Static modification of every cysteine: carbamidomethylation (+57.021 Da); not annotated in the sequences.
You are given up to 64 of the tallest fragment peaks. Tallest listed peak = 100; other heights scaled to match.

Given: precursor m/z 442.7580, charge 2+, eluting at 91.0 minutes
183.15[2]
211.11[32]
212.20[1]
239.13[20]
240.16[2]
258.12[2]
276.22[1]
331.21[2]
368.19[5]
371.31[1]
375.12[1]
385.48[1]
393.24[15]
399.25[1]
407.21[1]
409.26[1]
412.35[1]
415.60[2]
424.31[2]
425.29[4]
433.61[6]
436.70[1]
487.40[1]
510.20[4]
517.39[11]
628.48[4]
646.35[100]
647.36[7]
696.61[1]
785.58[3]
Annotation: none made
Candidates, best first: not identified

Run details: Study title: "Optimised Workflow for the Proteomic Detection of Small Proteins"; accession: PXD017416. The analysed material came from Bacillus subtilis subsp. subtilis str. 168. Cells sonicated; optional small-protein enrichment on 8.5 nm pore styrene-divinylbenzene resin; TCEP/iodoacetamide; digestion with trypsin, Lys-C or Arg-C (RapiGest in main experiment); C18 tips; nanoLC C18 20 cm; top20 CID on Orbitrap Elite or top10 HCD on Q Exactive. Experimental condition: strain: 168 trp+; material: cells; extract: trypsin digest; method: LTQ Orbitrap Elite, CID. The peptides result from digestion with trypsin. Ion dissociation was performed by CID. MS2 resolution: low (0.5 m/z tolerance).